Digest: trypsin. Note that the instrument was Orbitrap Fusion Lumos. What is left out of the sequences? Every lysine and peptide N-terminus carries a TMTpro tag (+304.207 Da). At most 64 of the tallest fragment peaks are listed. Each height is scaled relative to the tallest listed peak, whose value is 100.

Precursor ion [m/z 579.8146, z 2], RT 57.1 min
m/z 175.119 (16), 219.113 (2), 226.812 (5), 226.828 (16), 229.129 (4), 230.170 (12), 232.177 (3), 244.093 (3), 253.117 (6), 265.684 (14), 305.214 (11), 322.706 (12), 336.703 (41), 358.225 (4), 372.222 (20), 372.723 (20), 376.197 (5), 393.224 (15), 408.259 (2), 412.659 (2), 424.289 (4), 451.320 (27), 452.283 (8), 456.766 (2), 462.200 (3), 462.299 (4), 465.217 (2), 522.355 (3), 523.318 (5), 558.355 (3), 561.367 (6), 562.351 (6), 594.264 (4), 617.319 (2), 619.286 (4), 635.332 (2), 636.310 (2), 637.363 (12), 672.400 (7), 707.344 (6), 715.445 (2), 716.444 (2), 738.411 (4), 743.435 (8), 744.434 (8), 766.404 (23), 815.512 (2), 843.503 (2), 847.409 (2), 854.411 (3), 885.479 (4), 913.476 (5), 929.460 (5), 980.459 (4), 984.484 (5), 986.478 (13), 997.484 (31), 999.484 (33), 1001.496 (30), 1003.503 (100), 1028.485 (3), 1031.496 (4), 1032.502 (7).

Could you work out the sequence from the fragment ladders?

Precursor neutral mass is 1157.615 Da (m/z 579.8146, charge state 2+).

The y ions, taken from the C-terminus, build up from water plus a proton (19.018):
y1 175.119: +156.101 = R
y3 393.224: +218.105 = possibly A + F (order not shown)
y5 636.310: +243.086 = possibly D + Q, or E + N, or G + W (order not shown)
y6 707.344: +71.034 = A
What is left from the last y ion to MH+: 451.28 = F with the terminal +304.21

b series, reading in from the N-terminus, initial value a proton (1.007):
b1 452.283: +451.276 = F with the terminal +304.21
b2 523.318: +71.035 = A
b3 637.363: +114.045 = N
b4 766.404: +129.041 = E
b5 913.476: +147.072 = F
Step from the last b ion to MH+ less water: 227.14 = possibly A + R, or L/I + N, or Q + V (order not shown)

The complement of y 175.119 lies 71.03 from b 913.476: A

The matched peptide is FANEFAR, calculated mass 1157.615 Da.

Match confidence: near certain, 99%
Ion assignments: 175.12 (y1) | 229.13 (y2-NH3) | 305.21 (whole tag) | 376.20 (y3-NH3) | 393.22 (y3) | 424.29 (a1) | 452.28 (b1) | 523.32 (b2) | 619.29 (y5-NH3) | 636.31 (y5) | 637.36 (b3) | 707.34 (y6) | 738.41 (a4) | 766.40 (b4) | 885.48 (a5) | 913.48 (b5)